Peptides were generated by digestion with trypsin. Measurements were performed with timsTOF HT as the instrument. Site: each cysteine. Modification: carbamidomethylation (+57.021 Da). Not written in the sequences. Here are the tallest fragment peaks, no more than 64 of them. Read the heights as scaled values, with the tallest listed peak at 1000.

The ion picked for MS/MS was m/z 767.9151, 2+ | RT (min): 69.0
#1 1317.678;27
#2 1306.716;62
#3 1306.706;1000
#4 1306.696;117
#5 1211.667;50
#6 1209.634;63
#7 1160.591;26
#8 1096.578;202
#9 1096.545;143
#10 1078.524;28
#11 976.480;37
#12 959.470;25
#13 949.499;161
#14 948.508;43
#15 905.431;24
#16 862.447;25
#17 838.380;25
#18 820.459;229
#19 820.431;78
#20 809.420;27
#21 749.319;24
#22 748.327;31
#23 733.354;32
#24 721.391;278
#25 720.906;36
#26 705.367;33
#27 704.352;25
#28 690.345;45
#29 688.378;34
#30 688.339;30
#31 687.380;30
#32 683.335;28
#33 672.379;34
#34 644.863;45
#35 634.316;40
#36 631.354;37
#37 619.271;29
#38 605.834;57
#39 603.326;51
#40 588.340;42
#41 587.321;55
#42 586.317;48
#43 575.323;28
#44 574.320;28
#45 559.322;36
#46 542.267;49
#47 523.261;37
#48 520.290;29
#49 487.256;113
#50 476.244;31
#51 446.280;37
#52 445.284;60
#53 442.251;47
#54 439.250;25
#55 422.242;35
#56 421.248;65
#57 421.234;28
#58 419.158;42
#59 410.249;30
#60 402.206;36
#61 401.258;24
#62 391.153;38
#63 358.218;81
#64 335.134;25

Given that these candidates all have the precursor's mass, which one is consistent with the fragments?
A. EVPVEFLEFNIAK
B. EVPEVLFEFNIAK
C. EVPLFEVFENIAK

EVPLFEVFENIAK, labeled C. Matching b and y ions: 5 for A, 5 for B and 11 for C.

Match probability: 0.99
Matched peaks:
m/z 421.248: b4-H2O
m/z 439.250: b4
m/z 445.284: y4
m/z 487.256: internal-PLFE
m/z 574.320: y5
m/z 586.317: b5
m/z 644.863: y11-H2O^2
m/z 704.352: y6-NH3
m/z 721.391: y6
m/z 820.459: y7
m/z 949.499: y8
m/z 1096.578: y9
m/z 1209.634: y10
m/z 1306.706: y11
m/z 1317.678: b11